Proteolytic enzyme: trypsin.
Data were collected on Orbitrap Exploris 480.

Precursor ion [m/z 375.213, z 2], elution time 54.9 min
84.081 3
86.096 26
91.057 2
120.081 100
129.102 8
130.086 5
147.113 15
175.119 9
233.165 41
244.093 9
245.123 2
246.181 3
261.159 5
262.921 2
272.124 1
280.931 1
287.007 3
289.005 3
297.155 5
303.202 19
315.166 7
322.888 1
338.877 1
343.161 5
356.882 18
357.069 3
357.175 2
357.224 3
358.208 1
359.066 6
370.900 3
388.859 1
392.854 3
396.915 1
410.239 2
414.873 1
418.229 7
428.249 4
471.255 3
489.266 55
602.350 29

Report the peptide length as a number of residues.
Peptide length = 7 residues.

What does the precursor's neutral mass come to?
748.411 Da [(m/z − 1.00728) × 2].

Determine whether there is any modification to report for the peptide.
No modifications to list.

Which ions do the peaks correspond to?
{"y1": 147.11, "y2": 246.18, "y3": 303.20, "y4": 418.23, "y5": 489.27, "y6": 602.35, "b2": 261.16, "y1-H2O": 129.10, "y1-NH3": 130.09, "y5-H2O": 471.26, "a2": 233.17, "int ADG": 244.09, "int DGV": 272.12, "int ADGV": 343.16, "int LADG": 357.18, "imm K-NH3": 84.08, "imm L/I": 86.10, "imm F": 120.08}

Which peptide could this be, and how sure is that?
FLADGVK - confident

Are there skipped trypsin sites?
Count: 0.

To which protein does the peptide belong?
Fructose-bisphosphate aldolase (fba, P0A4S1), residues 268 to 274.